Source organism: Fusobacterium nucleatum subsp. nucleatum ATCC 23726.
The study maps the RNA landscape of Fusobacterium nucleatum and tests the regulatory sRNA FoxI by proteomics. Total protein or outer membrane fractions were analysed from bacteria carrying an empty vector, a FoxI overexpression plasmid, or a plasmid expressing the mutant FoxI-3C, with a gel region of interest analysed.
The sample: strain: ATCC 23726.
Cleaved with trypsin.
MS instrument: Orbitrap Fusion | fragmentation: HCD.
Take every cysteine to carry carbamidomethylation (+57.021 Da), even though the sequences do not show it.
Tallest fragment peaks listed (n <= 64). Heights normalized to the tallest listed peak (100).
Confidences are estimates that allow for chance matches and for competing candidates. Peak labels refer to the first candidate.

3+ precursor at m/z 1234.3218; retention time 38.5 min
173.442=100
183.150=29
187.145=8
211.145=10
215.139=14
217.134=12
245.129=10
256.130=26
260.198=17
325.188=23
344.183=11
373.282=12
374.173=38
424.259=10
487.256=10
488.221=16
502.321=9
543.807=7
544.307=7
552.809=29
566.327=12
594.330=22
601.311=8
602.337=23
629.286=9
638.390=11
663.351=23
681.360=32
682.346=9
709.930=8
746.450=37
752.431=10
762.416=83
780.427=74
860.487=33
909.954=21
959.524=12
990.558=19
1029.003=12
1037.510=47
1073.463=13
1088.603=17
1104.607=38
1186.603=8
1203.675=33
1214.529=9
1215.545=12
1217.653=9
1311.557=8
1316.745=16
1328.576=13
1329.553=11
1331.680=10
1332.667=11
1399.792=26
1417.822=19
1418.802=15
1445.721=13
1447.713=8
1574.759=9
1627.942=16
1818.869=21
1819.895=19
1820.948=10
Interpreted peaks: 260.20 = y(2) +LK, 373.28 = y(3) +I, 187.15 = y(3)++, 502.32 = y(4) +E, 746.45 = y(6) +PF, 860.49 = y(7) +N, 1088.60 = y(9) +EV, 1217.65 = y(10) +E, 1331.68 = y(11) +N, 1445.72 = y(12) +N, 1574.76 = y(13) +E, 1818.87 = y(15) +PF, 909.95 = y(15)++, 1037.51 = y(18)++ +PGT, 215.14 = b(2) +TL, 344.18 = b(3) +E, 594.33 = b(5) +IH, 681.36 = b(6) +S, 780.43 = b(7) +V, 990.56 = b(9) +PI, 1104.61 = b(10) +N, 552.81 = b(10)++, 1203.68 = b(11) +V, 602.34 = b(11)++, 1316.75 = b(12) +L, 1417.82 = b(13) +T, 1627.94 = b(15) +PI, 1029.00 = y(18)-NH3++, 663.35 = b(6)-H2O, 762.42 = b(7)-H2O, 543.81 = b(10)-H2O++, 1399.79 = b(13)-H2O, 566.33 = a(5), 752.43 = a(7), 183.15 = internal PI-CO, 211.15 = internal PI, 217.13 = internal PF-CO, 245.13 = internal PF, 256.13 = internal PGT, 325.19 = internal PIN, 374.17 = internal PFE, 424.26 = internal VPIN, 487.26 = internal PFEI, 638.39 = internal PINVLT, 544.31 = b(10)-H2O++ isotope
Ranked matches:
1) TLEIHSVPINVLTPIPGTPFENNEEVNPFEILK | almost certain
Mods: none
Precursor error: +1.0 ppm
Intensity explained: 76%
Bonds covered: 22 of 32
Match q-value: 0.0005
Source protein: Biotin synthase (bioB, D5RA42)
Location: 282-314
Precursor neutral mass: 3699.944 Da
Residues whose order the peaks leave open: T1-L2, I4-H5, P8-I9, P14-I15, P16-T18, P19-F20, E25-V26, P28-F29, L32-K33